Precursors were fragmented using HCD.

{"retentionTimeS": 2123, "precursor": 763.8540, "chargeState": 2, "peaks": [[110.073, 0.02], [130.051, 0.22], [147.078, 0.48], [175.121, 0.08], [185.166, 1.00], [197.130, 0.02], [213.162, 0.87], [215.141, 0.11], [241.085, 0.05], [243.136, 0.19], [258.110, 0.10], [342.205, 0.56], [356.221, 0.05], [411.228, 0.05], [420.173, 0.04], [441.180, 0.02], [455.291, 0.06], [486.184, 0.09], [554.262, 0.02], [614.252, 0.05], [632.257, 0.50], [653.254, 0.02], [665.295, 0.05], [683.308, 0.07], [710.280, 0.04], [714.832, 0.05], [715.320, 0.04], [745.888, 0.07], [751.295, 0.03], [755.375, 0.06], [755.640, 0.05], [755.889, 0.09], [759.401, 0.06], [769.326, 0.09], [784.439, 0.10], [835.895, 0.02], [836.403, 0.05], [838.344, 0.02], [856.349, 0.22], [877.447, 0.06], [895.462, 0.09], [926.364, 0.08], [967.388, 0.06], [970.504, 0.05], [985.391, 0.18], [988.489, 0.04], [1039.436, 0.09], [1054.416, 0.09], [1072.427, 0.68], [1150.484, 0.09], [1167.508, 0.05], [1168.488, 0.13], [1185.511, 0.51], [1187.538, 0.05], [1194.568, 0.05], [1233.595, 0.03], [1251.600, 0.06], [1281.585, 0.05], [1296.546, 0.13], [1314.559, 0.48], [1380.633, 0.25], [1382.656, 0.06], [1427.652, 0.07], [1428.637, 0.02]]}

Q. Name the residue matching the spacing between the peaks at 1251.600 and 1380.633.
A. That is a gap of 129.033, so it matches glutamate (E) (residue mass 129.043).

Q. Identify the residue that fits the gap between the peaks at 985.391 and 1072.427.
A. They sit 87.036 apart, and that matches serine (S) (residue mass 87.032).

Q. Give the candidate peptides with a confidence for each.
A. VLELSESHPDSGEQ (0.99)

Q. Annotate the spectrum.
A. 110.073 H immonium | 130.051 y1-NH3 | 147.078 y1 | 185.166 a2 | 213.162 b2 | 215.141 internal LE-CO | 243.136 internal LE | 258.110 y2-H2O | 342.205 b3 | 356.221 internal LEL | 420.173 y4 | 455.291 b4 | 486.184 internal PDSGE | 614.252 y6-H2O | 632.257 y6 | 751.295 y7-H2O | 769.326 y7 | 838.344 y8-H2O | 856.349 y8 | 877.447 b8-H2O | 895.462 b8 | 967.388 y9-H2O | 985.391 y9 | 1054.416 y10-H2O | 1072.427 y10 | 1167.508 y11-H2O | 1168.488 y11-NH3 | 1185.511 y11 | 1194.568 b11 | 1233.595 b12-H2O | 1251.600 b12 | 1296.546 y12-H2O | 1314.559 y12 | 1380.633 b13 | 1427.652 y13

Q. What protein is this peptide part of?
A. Platelet-derived growth factor receptor beta (PDGFRB, P09619), residues 419 to 432.

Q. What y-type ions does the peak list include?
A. y1, y4, y6, y7, y8, y9, y10, y11, y12 and y13.

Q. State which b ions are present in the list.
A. b2, b3, b4, b8, b11, b12 and b13.

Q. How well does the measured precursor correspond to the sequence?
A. Using the theoretical m/z of 763.8521, one obtains an error of +2.5 ppm.